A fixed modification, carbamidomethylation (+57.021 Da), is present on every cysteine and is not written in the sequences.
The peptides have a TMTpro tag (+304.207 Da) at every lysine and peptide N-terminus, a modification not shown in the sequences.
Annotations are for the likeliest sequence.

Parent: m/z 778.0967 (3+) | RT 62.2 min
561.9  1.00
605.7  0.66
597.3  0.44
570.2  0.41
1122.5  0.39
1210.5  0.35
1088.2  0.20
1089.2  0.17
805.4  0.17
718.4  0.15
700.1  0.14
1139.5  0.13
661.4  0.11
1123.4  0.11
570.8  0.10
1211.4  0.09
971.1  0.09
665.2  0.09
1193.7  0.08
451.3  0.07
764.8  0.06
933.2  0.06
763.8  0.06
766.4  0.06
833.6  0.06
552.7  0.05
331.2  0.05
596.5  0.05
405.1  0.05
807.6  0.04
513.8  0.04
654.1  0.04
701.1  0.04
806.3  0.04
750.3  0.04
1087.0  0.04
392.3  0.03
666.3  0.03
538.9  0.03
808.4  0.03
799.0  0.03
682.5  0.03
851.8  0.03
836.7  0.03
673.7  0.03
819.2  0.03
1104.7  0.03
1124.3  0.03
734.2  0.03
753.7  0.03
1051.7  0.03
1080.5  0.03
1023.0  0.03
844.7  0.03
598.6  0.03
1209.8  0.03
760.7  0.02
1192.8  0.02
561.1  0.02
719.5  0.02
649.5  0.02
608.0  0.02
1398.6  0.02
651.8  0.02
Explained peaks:
331.2  y3²⁺
451.3  y1
561.9  y8²⁺
570.2  b8²⁺
597.3  y9²⁺
605.7  b9²⁺
661.4  y3
718.4  y4
719.5  y4 isotope
805.4  y5
806.3  y5 isotope
971.1  y16²⁺
1122.5  y8
1123.4  y8 isotope
1139.5  b8
1193.7  y9
1210.5  b9
1211.4  b9 isotope
Proposed sequence: SPPNPDNIAPGYSGPLK, 99%
Mass error: -1.6 ppm
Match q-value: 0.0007
Protein: Myozenin-2 (MYOZ2, Q9NPC6)
Taxon: Homo sapiens
Neutral mass: 2331.268 Da
Order not fixed by the main ion series: P2-I8, P10-Y12, P15-L16

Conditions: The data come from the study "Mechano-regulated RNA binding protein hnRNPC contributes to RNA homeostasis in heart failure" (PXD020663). Sample from Homo sapiens. For digestion, trypsin was used. Measured on Orbitrap Fusion Lumos (CID). The fragment scans are low resolution (about ±0.5 m/z).